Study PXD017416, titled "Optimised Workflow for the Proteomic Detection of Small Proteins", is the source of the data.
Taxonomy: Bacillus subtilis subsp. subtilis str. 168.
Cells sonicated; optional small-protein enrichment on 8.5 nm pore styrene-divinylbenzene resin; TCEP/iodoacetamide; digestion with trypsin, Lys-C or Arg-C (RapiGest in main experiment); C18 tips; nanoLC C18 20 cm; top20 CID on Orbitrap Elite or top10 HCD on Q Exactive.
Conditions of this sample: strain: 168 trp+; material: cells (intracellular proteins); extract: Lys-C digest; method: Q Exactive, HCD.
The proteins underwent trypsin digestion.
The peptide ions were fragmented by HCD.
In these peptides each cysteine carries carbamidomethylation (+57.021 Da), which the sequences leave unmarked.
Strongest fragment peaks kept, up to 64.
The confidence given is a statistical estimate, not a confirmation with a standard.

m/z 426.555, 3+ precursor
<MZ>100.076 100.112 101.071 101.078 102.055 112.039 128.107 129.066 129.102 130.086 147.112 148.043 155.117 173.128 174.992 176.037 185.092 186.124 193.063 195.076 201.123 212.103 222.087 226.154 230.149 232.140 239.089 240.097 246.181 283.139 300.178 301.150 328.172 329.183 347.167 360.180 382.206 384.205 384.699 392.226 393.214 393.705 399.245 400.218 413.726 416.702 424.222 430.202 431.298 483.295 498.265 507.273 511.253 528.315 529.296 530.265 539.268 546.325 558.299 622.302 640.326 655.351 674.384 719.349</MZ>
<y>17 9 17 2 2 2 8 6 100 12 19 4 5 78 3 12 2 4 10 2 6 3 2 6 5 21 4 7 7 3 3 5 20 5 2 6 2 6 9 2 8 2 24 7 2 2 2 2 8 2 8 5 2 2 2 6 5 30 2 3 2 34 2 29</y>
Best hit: TVETKPKM(+15.99)DGR (confidence 99%)
Modified residues: oxidation on M8 | Formula: C52H92N16O19S | Intensity explained: 33% | Measured neutral mass: 1276.643 Da | Order not shown by the fragments: T1-V2, E3-T4, K7-M8, G10-R11
Peak assignments: 102.055 -> immonium E; 173.128 -> a2; 201.123 -> b2; 232.140 -> y2; 239.089 -> y4-NH3++; 347.167 -> y3; 360.180 -> y6++; 392.226 -> y7-CH4SO++; 424.222 -> y7++; 430.202 -> y4-CH4SO; 507.273 -> y9-CH4SO++; 530.265 -> y9-H2O++; 539.268 -> y9++; 558.299 -> y5-CH4SO; 622.302 -> y5; 655.351 -> y6-CH4SO; 719.349 -> y6